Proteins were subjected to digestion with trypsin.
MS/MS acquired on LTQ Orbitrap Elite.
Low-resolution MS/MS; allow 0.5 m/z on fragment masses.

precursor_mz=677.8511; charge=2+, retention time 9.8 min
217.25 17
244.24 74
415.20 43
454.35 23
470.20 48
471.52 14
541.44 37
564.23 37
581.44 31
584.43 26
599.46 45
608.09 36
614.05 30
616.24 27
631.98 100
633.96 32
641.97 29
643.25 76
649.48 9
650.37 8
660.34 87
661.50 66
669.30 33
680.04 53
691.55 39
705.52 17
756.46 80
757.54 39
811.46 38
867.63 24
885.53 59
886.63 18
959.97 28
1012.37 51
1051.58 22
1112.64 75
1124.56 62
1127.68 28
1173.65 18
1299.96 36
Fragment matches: 244.24 y2 | 470.20 y4 | 541.44 y5 | 756.46 y7 | 1012.37 y9 | 649.48 y12^2+ | 471.52 b5 | 599.46 b6 | 885.53 b9 | 454.35 b5-17 | 581.44 b6-18 | 867.63 b9-18 or y8-17 | 757.54 y7 13C | 886.63 b9 13C
Proposed sequence: GTALQQSQAPEPK
ID confidence: high
Next best: none close
Modified residues: none
Calculated monoisotopic mass: 1353.6888 Da
Mass error: -0.9 ppm
Cleavages seen: 7 of 12
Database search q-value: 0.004
Observed mass: 1353.688 Da